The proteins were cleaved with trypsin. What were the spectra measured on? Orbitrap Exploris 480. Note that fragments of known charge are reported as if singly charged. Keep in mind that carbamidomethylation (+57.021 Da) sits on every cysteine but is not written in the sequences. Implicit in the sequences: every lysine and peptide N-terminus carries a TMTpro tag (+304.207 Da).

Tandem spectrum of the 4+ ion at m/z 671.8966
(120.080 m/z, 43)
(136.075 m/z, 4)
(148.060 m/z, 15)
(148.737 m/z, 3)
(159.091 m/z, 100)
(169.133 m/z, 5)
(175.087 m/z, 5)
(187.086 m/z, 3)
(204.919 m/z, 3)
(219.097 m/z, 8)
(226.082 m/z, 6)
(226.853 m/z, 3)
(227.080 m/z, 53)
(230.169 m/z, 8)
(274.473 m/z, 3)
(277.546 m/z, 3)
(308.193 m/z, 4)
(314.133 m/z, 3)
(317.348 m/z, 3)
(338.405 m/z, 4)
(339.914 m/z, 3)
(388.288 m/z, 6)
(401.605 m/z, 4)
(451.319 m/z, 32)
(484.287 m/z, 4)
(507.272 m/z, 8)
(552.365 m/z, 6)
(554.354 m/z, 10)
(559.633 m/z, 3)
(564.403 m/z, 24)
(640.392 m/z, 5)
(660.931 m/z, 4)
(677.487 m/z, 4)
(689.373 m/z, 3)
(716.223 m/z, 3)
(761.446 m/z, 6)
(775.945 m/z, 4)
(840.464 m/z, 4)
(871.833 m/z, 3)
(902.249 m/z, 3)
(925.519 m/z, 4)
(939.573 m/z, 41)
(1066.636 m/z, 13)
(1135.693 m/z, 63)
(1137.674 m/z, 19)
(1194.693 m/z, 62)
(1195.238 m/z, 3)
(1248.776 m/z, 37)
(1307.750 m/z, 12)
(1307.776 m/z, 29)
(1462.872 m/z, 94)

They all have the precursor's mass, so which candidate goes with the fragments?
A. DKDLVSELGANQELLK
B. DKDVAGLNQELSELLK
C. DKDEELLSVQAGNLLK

Choose B, DKDVAGLNQELSELLK. Matched b and y ions: 4 for A, 9 for B and 4 for C.

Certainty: 99%
Fragment annotation: 451.319 is y1 | 564.403 is y2 | 677.487 is y3 | 1135.693 is y7 | 484.287 is b3++ | 1066.636 is b4 | 1137.674 is b5 | 1194.693 is b6 | 1307.776 is b7 | 939.573 is a3